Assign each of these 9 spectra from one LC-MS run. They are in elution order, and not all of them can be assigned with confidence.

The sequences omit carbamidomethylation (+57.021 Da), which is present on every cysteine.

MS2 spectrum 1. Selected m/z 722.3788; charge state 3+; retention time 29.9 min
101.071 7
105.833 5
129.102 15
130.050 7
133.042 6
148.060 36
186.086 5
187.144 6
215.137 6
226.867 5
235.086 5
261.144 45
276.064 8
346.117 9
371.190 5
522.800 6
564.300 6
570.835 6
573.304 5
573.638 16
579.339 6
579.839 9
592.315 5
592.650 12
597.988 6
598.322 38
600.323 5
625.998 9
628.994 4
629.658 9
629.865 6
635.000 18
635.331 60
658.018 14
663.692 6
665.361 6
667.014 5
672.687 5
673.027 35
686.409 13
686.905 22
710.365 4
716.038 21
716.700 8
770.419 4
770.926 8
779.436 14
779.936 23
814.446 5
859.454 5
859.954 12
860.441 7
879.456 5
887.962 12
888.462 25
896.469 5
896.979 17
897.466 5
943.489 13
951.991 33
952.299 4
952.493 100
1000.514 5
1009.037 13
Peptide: GSRNGKTSKKITIADCGQLE picked at isotope +2
Confidence: very strong, 99%
PTMs: only the fixed ones
Cleavages seen: 10 of 19
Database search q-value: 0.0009
Protein match: Peptidyl-prolyl cis-trans isomerase A (PPIA, P62937)
Protein's organism: Homo sapiens
Fragment ions: 148.06 is y1, 261.14 is y2, 600.32 is b6, 522.80 is b10^2, 579.34 is b11^2, 629.87 is b12^2, 686.41 is b13^2, 779.44 is b15^2, 859.45 is b16^2, 887.96 is b17^2, 951.99 is b18^2, 130.05 is y1-H2O, 371.19 is y3-H2O, 770.93 is b15-NH3^2, 879.46 is b17-NH3^2, 943.49 is b18-NH3^2, 716.04 is p-NH3^3, 346.12 is internal CGQ, 101.07 is Q immonium, 133.04 is C(cam) immonium, 579.84 is b11^2+i, 686.91 is b13^2+i, 779.94 is b15^2+i, 859.95 is b16^2+i, 888.46 is b17^2+i, 952.49 is b18^2+i

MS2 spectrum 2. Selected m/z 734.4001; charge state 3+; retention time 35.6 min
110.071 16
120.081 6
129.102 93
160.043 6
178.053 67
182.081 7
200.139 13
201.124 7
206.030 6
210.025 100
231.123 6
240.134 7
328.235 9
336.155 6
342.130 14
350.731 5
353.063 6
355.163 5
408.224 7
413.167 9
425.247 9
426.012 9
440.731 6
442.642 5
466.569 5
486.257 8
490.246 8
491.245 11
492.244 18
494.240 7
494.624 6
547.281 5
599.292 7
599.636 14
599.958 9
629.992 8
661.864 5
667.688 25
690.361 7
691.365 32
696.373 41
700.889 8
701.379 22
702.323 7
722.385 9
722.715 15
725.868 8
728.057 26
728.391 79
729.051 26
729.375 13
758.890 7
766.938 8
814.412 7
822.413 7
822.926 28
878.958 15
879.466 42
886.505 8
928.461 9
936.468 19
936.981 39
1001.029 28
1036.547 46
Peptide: KAKDLQDELAGN[+0.9840]SEQRKRL picked at isotope +1
Confidence: moderate, 70%
Other candidates: KAKDLQDELAGNSEQRKRL picked at isotope +2 [very weak, 10%]; KAKDLQDELAGNSEQ[+0.9840]RKRL picked at isotope +1 [very weak, 10%]
A deamidated peptide is hard to tell from a heavier isotope of the unmodified one.
Protein match: Structural maintenance of chromosomes protein 3 (SMC3, Q9UQE7)
Protein's organism: Homo sapiens
Fragment ions for the first candidate: 350.73 is y5^2, 701.38 is y12^2, 758.89 is y13^2, 822.93 is y14^2, 879.47 is y15^2, 936.98 is y16^2, 1001.03 is y17^2, 667.69 is y17^3, 1036.55 is y18^2, 691.37 is y18^3, 200.14 is b2, 328.24 is b3, 814.41 is y14-NH3^2, 425.25 is b4-H2O, 728.06 is p-H2O^3, 728.39 is p-NH3^3

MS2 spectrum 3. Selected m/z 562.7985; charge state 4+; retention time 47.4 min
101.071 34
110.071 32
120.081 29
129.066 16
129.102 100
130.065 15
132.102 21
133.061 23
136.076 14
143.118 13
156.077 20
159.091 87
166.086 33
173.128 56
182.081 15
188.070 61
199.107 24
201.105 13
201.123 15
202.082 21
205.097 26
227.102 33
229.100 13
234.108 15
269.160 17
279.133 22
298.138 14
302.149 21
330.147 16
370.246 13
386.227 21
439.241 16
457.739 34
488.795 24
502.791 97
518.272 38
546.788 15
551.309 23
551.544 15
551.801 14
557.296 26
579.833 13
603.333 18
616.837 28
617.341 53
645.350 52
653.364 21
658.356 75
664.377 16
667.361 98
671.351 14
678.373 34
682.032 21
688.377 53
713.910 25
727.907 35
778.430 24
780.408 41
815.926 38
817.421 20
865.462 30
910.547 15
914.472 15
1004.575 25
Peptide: GAIVRQKNHPMTPEAVKANW picked at isotope +1
Confidence: strong, 90%
PTMs: none
Cleavages seen: 9 of 19
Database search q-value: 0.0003
Protein match: Peroxisomal multifunctional enzyme type 2 (HSD17B4, P51659)
Protein's organism: Homo sapiens
Fragment ions: 205.10 is y1, 518.27 is y4, 617.34 is y5, 688.38 is y6, 817.42 is y7, 914.47 is y8, 457.74 is y8^2, 129.07 is b2, 1004.58 is b9, 502.79 is b9^2, 616.84 is b11^2, 667.36 is b12^2, 780.41 is b14^2, 815.93 is b15^2, 865.46 is b16^2, 671.35 is y6-NH3, 658.36 is b12-H2O^2, 101.07 is a2, 199.11 is internal TP, 201.11 is internal PM-CO, 227.10 is internal PE, 229.10 is internal PM, 298.14 is internal PEA, 330.15 is internal PMT, 370.25 is internal AVKA, 110.07 is H immonium, 159.09 is W immonium

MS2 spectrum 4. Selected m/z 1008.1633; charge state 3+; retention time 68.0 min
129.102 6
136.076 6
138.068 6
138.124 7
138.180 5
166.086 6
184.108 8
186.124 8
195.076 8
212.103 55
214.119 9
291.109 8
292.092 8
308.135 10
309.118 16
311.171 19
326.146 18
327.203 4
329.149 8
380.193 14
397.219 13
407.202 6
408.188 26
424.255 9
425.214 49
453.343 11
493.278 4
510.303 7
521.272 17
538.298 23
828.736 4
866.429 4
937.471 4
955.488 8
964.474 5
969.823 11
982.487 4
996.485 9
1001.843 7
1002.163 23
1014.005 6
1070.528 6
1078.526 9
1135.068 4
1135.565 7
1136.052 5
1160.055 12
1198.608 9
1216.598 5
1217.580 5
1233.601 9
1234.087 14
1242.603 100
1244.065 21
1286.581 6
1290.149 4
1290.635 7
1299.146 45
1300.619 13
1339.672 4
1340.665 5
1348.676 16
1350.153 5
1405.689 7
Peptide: NPNVLPVQCTGKRDEDKDKVGNVEYF picked at isotope +1
Confidence: strong, 90%
PTMs: only the fixed ones
Cleavages seen: 8 of 25
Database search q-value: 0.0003
Protein match: Sodium/potassium-transporting ATPase subunit beta-1 (ATP1B1, P05026)
Protein's organism: Homo sapiens
Fragment ions: 166.09 is y1, 329.15 is y2, 955.49 is y8, 1198.61 is y10, 1242.60 is y21^2, 1299.15 is y22^2, 1348.68 is y23^2, 1405.69 is y24^2, 212.10 is b2, 326.15 is b3, 425.21 is b4, 538.30 is b5, 937.47 is y8-H2O, 1234.09 is y21-NH3^2, 1339.67 is y23-H2O^2, 195.08 is b2-NH3, 308.14 is b3-H2O, 309.12 is b3-NH3, 407.20 is b4-H2O, 408.19 is b4-NH3, 521.27 is b5-NH3, 184.11 is a2, 397.22 is a4, 510.30 is a5, 186.12 is internal GK, 214.12 is internal NV, 311.17 is internal PNV, 327.20 is internal NVL, 424.26 is internal PNVL, 136.08 is Y immonium

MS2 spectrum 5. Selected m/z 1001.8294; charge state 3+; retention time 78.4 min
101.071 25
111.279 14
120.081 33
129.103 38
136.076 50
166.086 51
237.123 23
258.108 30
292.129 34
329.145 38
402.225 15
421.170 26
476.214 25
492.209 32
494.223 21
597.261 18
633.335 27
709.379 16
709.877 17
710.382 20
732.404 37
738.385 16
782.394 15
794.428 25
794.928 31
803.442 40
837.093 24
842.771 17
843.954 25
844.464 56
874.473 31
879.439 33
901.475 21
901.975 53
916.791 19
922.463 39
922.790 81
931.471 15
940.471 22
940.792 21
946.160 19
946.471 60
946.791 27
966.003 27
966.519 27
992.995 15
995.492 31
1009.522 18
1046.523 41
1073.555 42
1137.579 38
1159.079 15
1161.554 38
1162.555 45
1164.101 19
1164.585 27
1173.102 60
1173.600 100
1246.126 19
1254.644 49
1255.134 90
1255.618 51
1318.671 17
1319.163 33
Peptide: RYLAEVAAGDDKKGIVDQ[+0.9840]SQQAYQEAF picked at isotope +2
Confidence: strong, 85%
PTMs: deamidation on Q18
Cleavages seen: 19 of 26
Protein match: 14-3-3 protein zeta/delta (YWHAZ, P63104)
Protein's organism: Homo sapiens
Fragment ions: 166.09 is y1, 237.12 is y2, 494.22 is y4, 633.34 is b5, 732.40 is b6, 803.44 is b7, 402.23 is b7^2, 874.47 is b8, 1046.52 is b10, 1161.55 is b11, 709.38 is b13^2, 794.43 is b15^2, 843.95 is b16^2, 901.48 is b17^2, 966.00 is b18^2, 1009.52 is b19^2, 1073.56 is b20^2, 1137.58 is b21^2, 1173.10 is b22^2, 1254.64 is b23^2, 1318.67 is b24^2, 476.21 is y4-H2O, 1164.10 is b22-H2O^2, 1164.59 is b22-NH3^2, 1246.13 is b23-NH3^2, 995.49 is p-NH3^3, 258.11 is internal QE, 292.13 is internal YQ, 329.15 is internal QEA, 421.17 is internal YQE, 492.21 is internal AYQE, 101.07 is Q immonium, 120.08 is F immonium, 136.08 is Y immonium, 709.88 is b13^2+i, 710.38 is b13^2+2i, 794.93 is b15^2+i, 901.98 is b17^2+i, 1162.56 is b11+i, 1173.60 is b22^2+i, 1319.16 is b24^2+i

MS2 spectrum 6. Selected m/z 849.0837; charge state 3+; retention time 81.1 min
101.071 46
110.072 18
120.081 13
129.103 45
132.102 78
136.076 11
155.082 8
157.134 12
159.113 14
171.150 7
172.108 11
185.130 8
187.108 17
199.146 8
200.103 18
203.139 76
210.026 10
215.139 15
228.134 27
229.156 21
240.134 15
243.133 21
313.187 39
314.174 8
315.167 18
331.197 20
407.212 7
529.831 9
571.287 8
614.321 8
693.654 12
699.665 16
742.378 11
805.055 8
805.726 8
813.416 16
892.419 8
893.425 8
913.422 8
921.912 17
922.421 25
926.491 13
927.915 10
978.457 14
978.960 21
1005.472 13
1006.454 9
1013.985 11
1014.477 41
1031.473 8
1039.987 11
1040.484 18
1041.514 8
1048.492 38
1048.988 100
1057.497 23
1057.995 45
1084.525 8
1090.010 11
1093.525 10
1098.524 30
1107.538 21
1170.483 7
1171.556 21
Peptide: IEEKNQALN[+0.9840]TDNYGHDLASVQAL picked at isotope +1
Confidence: weak, 55%
Other candidates: IEEKNQALNTDN[+0.9840]YGHDLASVQAL picked at isotope +1 [very weak, 20%]; IEEKNQALNTDNYGHDLASVQAL picked at isotope +2 [very weak, 15%]
A deamidated peptide is hard to tell from a heavier isotope of the unmodified one.
Protein match: Spectrin alpha chain, non-erythrocytic 1 (SPTAN1, Q13813)
Protein's organism: Homo sapiens
Fragment ions for the first candidate: 132.10 is y1, 203.14 is y2, 331.20 is y3, 243.13 is b2, 614.32 is b5, 742.38 is b6, 813.42 is b7, 407.21 is b7^2, 926.49 is b8, 1041.51 is b9, 922.42 is b16^2, 978.96 is b17^2, 1014.48 is b18^2, 1058.00 is b19^2, 1107.54 is b20^2, 1171.56 is b21^2, 185.13 is y2-H2O, 313.19 is y3-H2O, 314.17 is y3-NH3, 893.43 is y17-NH3^2, 1013.99 is y19-H2O^2, 913.42 is b16-H2O^2, 1005.47 is b18-H2O^2, 1048.99 is b19-H2O^2, 1098.52 is b20-H2O^2, 215.14 is a2, 159.11 is internal SV-CO, 172.11 is internal QA-CO, 187.11 is internal SV, 200.10 is internal QA, 228.13 is internal VQ, 315.17 is internal SVQ, 101.07 is Q immonium, 110.07 is H immonium, 136.08 is Y immonium

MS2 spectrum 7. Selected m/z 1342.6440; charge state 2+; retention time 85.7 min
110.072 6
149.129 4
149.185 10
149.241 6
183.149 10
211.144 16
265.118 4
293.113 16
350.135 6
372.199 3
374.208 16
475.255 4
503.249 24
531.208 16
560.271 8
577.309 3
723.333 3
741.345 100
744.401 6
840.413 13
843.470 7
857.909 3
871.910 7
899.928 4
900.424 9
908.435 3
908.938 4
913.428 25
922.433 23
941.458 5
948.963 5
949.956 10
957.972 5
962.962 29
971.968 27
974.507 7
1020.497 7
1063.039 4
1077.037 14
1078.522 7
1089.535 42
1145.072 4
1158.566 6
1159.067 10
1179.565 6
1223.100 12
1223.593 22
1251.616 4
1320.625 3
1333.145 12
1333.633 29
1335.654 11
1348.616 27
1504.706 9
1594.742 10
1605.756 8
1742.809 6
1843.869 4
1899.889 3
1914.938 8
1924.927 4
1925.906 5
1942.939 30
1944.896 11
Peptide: ASGRTTGIVMDSGDGVTHTVPIYEGY picked at isotope +1
Confidence: very strong, 99%
PTMs: none
Cleavages seen: 15 of 25
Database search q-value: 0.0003
Fragment ions: 531.21 is y4, 741.35 is y6, 840.41 is y7, 941.46 is y8, 1078.52 is y9, 1179.57 is y10, 1335.65 is y12, 1594.74 is y15, 372.20 is b4, 744.40 is b8, 843.47 is b9, 974.51 is b10, 1089.54 is b11, 1348.62 is b14, 1504.71 is b16, 1605.76 is b17, 1742.81 is b18, 871.91 is b18^2, 1843.87 is b19, 922.43 is b19^2, 1942.94 is b20, 971.97 is b20^2, 1020.50 is b21^2, 1077.04 is b22^2, 1158.57 is b23^2, 1223.10 is b24^2, 350.14 is y3-H2O, 723.33 is y6-H2O, 913.43 is b19-H2O^2, 1924.93 is b20-H2O, 1925.91 is b20-NH3, 962.96 is b20-H2O^2, 1320.63 is a14, 1914.94 is a20, 1333.15 is p-H2O^2, 1333.63 is p-NH3^2, 183.15 is internal PI-CO, 211.14 is internal PI, 265.12 is internal YE-CO, 293.11 is internal YE, 374.21 is internal PIY, 503.25 is internal PIYE, 560.27 is internal PIYEG, 110.07 is H immonium, 1159.07 is b23^2+i, 1223.59 is b24^2+i

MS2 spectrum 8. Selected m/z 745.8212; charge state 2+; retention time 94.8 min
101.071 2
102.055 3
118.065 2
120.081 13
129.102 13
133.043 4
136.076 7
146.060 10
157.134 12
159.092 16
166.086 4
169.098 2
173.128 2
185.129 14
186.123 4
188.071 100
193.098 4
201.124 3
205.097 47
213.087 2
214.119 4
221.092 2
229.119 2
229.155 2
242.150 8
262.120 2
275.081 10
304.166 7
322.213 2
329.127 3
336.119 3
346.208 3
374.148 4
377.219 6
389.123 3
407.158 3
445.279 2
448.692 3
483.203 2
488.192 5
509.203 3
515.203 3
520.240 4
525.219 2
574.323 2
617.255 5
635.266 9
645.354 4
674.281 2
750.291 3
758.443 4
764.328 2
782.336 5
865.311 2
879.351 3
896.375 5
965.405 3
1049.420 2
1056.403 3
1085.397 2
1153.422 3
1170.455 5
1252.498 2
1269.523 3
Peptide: LAGYDDFNCNIW picked at isotope +3
Confidence: very strong, 99%
PTMs: only the fixed ones
Cleavages seen: 9 of 11
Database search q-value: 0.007
Protein match: Guanine nucleotide-binding protein G(I)/G(S)/G(T) subunit beta-2 (GNB2, P62879)
Protein's organism: Homo sapiens
Fragment ions: 205.10 is y1, 185.13 is b2, 242.15 is b3, 520.24 is b5, 635.27 is b6, 782.34 is b7, 896.38 is b8, 1056.40 is b9, 1170.46 is b10, 617.26 is b6-H2O, 764.33 is b7-H2O, 879.35 is b8-NH3, 1153.42 is b10-NH3, 157.13 is a2, 336.12 is internal GYD, 389.12 is internal NCN, 407.16 is internal AGYD, 120.08 is F immonium, 133.04 is C(cam) immonium, 136.08 is Y immonium, 159.09 is W immonium

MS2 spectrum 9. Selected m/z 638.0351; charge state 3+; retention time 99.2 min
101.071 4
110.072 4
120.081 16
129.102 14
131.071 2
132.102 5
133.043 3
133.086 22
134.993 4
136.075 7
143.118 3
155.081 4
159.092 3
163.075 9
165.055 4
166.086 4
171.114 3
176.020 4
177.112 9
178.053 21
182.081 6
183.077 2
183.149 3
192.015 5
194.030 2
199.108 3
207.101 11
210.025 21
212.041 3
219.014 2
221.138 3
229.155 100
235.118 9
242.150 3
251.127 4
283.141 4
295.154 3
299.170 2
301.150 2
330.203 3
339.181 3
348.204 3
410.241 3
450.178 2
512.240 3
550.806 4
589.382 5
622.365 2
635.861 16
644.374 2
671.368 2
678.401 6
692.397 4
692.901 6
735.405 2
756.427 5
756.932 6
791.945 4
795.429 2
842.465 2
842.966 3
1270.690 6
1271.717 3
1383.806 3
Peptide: KLPHLPGLEDLGIQATPL
Confidence: strong, 90%
PTMs: none
Cleavages seen: 8 of 17
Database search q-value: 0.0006
Protein match: NADH dehydrogenase [ubiquinone] 1 alpha subcomplex subunit 9, mitochondrial (NDUFA9, Q16795)
Protein's organism: Homo sapiens
Fragment ions: 132.10 is y1, 229.16 is y2, 330.20 is y3, 589.38 is b5, 550.81 is b10^2, 1270.69 is b12, 635.86 is b12^2, 1383.81 is b13, 692.40 is b13^2, 756.43 is b14^2, 791.95 is b15^2, 842.47 is b16^2, 283.14 is internal QAT-H2O, 299.17 is internal GIQ, 301.15 is internal QAT, 348.20 is internal LPH, 101.07 is Q immonium, 110.07 is H immonium, 692.90 is b13^2+i, 756.93 is b14^2+i, 842.97 is b16^2+i

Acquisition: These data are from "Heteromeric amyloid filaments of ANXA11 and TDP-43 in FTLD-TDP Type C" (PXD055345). Sample origin: Homo sapiens. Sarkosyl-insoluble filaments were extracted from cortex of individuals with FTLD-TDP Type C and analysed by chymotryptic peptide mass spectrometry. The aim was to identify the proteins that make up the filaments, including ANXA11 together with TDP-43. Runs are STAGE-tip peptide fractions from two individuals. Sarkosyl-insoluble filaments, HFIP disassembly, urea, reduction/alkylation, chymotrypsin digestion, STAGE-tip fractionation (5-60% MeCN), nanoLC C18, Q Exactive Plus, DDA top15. Experimental condition: material: prefrontal cortex, sarkosyl-insoluble filament extract; clinical group: FTLD-TDP type C; extract: sarkosyl-insoluble, chymotrypsin digest; fraction: 3. Proteins were cut into peptides with chymotrypsin. Instrument and fragmentation method: Q Exactive Plus, HCD.